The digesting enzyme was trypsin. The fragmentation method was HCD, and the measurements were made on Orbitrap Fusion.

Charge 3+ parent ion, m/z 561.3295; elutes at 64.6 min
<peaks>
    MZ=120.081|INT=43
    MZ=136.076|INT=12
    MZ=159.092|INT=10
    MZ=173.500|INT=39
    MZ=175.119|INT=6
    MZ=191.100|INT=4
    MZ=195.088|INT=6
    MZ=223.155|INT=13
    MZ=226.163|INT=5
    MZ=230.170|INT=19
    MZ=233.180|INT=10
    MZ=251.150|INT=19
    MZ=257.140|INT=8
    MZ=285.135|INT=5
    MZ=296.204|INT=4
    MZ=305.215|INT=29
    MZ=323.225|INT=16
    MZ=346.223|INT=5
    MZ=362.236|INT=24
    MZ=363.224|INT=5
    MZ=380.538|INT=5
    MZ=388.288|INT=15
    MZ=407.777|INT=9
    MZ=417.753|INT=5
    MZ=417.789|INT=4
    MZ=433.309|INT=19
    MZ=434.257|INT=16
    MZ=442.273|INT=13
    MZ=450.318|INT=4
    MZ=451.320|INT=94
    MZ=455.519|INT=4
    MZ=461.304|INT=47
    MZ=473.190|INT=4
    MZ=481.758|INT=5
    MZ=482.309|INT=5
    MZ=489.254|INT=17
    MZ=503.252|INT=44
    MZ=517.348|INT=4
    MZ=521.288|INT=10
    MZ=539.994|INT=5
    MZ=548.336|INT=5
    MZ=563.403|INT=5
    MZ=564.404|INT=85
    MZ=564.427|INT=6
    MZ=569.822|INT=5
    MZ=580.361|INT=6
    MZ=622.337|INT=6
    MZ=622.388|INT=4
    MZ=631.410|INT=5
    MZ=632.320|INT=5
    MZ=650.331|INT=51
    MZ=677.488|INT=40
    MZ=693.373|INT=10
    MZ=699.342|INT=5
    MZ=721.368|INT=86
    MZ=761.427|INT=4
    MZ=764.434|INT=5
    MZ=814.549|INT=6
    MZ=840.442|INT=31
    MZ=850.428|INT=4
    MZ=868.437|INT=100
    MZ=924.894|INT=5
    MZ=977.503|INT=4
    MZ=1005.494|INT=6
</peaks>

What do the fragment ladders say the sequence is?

Precursor record: m/z 561.3295 | charge 3+ | neutral mass 1680.967 Da.

Reading from the C-terminal end, the y series starts at water plus a proton (19.018):
y1 451.320: +432.302 = K(+304.21)
y2 564.404: +113.084 = L/I
y3 677.488: +113.084 = L/I
y4 814.549: +137.061 = H
Subtract the last y ion from the whole peptide (MH+): 867.42 = residues not identified by this step

b ladder, read from the N-terminal end, beginning with a proton (1.007):
b1 434.257: +433.250 = E with the terminal +304.21
b2 521.288: +87.031 = S
b3 650.331: +129.043 = E
b4 721.368: +71.037 = A
b5 868.437: +147.069 = F
b6 1005.494: +137.057 = H
Last b ion to MH+ minus water: 658.47 = residues not identified by this step

The matched peptide reads [TMTpro]-ESEAFHLIK[TMTpro] and has a calculated mass of 1680.970 Da. Caveat: nothing in these steps tells L from I.

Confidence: 99%
Identified fragments:
immonium F	120.081
internal HL-CO	223.155
y1²⁺	226.163
internal HL	251.150
internal FH-CO	257.140
internal FH	285.135
tag ion	305.215
y4²⁺	407.777
y1-H2O	433.309
b1	434.257
y1	451.320
b6²⁺	503.252
b2	521.288
y2	564.404
a3	622.337
b3-H2O	632.320
b3	650.331
y3	677.488
a4	693.373
b4	721.368
y4	814.549
a5	840.442
b5-H2O	850.428
b5	868.437
a6	977.503
b6	1005.494